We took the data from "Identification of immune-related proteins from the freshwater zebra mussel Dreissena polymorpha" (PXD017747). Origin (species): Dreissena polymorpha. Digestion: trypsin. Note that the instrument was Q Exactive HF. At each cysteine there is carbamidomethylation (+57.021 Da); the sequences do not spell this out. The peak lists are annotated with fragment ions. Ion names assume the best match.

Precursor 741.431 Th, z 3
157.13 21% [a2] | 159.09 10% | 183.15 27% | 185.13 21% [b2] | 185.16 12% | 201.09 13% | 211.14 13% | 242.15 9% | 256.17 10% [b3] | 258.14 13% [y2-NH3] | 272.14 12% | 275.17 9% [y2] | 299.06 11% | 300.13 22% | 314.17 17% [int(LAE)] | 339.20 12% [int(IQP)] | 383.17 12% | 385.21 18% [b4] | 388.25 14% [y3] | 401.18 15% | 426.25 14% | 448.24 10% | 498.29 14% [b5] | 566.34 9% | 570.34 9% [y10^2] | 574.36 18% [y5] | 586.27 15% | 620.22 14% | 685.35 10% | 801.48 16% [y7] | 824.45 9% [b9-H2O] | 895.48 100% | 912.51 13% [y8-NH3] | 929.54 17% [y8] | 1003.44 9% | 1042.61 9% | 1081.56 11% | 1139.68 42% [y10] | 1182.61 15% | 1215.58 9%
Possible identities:
  ALAELVTSGIQPIQNLSVLQK - 99%
PTMs: none; Formula: C99H172N26O31; Monoisotopic mass: 2221.2682 Da; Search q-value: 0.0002; Organism: Dreissena polymorpha; Precursor neutral mass: 2221.271 Da; Residues the ladder does not order: A1-L2, V6-Q11, P12-I13, N15-L16, S17-V18, Q20-K21